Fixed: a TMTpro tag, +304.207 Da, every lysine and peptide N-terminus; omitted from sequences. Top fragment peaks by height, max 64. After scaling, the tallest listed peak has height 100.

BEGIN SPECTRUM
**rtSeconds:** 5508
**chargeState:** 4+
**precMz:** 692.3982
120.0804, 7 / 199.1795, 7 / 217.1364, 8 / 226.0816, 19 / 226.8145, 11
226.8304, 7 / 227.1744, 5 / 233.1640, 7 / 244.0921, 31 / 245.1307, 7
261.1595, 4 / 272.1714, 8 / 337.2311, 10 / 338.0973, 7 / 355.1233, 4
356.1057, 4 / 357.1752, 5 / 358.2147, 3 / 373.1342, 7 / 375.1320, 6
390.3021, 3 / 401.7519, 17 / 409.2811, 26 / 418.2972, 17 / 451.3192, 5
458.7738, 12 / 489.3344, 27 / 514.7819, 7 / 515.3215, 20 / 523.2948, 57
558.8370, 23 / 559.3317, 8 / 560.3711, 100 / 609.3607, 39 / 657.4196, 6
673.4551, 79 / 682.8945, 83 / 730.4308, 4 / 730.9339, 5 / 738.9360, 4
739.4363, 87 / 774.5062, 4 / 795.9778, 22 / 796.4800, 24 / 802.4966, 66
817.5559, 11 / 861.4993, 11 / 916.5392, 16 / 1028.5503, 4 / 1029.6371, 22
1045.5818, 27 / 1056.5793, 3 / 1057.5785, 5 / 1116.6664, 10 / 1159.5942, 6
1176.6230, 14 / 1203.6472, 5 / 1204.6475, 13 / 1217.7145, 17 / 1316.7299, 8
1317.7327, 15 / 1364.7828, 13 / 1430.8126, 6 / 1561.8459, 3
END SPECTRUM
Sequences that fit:
* LAALENEMIIFTSPDLKPR (0.99)
Mods: only the fixed ones | Elemental formula: C113[13C]14H210N26[15N]4O35S | Theoretical neutral mass: 2765.5647 Da | Precursor error: -0.4 ppm | Share of listed intensity explained: 81% | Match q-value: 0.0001 | Observed mass: 2765.564 Da | Residues whose order the peaks leave open: P14-D15, L16-K17, P18-R19
Ion assignments: 272.1714 is y2, 817.5559 is y4, 409.2811 is y4++, 1029.6371 is y6, 515.3215 is y6++, 1116.6664 is y7, 558.8370 is y7++, 1217.7145 is y8, 609.3607 is y8++, 1364.7828 is y9, 682.8945 is y9++, 739.4363 is y10++, 795.9778 is y11++, 861.4993 is y12++, 418.2972 is b1, 489.3344 is b2, 560.3711 is b3, 673.4551 is b4, 802.4966 is b5, 916.5392 is b6, 1045.5818 is b7, 1176.6230 is b8, 730.4308 is y10-H2O++, 1028.5503 is b7-NH3, 1159.5942 is b8-NH3, 390.3021 is a1, 774.5062 is a5, 199.1795 is internal II-CO, 217.1364 is internal MI-CO, 226.0816 is internal EN-H2O, 227.1744 is internal II, 233.1640 is internal IF-CO, 244.0921 is internal EN, 245.1307 is internal MI, 261.1595 is internal IF, 355.1233 is internal ENE-H2O, 357.1752 is internal LEN, 358.2147 is internal MII, 373.1342 is internal ENE, 375.1320 is internal NEM, 120.0804 is immonium F, 730.9339 is y10-H2O++ isotope, 796.4800 is y11++ isotope

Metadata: Enzymatic digestion was performed using trypsin. Note that the instrument was Orbitrap Fusion Lumos.